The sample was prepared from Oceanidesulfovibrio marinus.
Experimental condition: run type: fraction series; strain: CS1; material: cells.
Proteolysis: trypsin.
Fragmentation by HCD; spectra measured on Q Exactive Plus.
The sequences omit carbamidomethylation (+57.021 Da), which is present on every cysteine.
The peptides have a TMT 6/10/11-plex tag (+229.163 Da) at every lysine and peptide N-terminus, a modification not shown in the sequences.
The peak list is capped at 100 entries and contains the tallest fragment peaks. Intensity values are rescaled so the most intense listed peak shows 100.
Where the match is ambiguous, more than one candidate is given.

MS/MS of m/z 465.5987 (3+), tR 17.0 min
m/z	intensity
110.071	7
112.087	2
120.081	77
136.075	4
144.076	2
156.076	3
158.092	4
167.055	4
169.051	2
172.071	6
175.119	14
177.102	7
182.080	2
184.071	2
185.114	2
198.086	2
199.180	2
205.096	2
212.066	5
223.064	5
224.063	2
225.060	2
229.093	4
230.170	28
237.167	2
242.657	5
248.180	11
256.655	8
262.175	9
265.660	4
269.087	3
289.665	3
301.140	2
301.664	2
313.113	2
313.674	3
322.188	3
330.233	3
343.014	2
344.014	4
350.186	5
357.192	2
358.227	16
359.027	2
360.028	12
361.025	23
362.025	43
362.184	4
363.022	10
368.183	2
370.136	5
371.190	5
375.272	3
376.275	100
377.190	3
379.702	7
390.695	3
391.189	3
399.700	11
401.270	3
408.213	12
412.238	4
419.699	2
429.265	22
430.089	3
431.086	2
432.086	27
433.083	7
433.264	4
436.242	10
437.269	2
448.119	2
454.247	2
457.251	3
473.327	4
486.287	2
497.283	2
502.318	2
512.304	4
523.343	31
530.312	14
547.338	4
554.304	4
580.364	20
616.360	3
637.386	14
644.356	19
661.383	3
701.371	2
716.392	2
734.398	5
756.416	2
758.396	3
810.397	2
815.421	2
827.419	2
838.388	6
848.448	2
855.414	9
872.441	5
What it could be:
1. QATNNGGFK, 0.99
PTMs: only the fixed ones; Matched intensity: 53%; Precursor neutral mass: 1393.774 Da; Order not shown by the fragments: none
Ions assigned: 120.08: imm. F; 144.08: int NG-CO; 172.07: int NG; 177.10: int GF-CO; 205.10: int GF; 229.09: int NN; 230.17: whole tag; 262.18: y(2)^2; 330.23: a(1); 358.23: b(1); 376.28: y(1); 401.27: a(2); 412.24: b(2)-NH3; 429.27: b(2); 502.32: a(3); 512.30: b(3)-H2O; 523.34: y(2); 530.31: b(3); 580.36: y(3); 616.36: a(4); 637.39: y(4); 644.36: b(4); 734.40: y(5)-NH3; 758.40: b(5); 815.42: b(6); 848.45: y(6)-NH3; 855.41: b(7)-NH3; 872.44: b(7)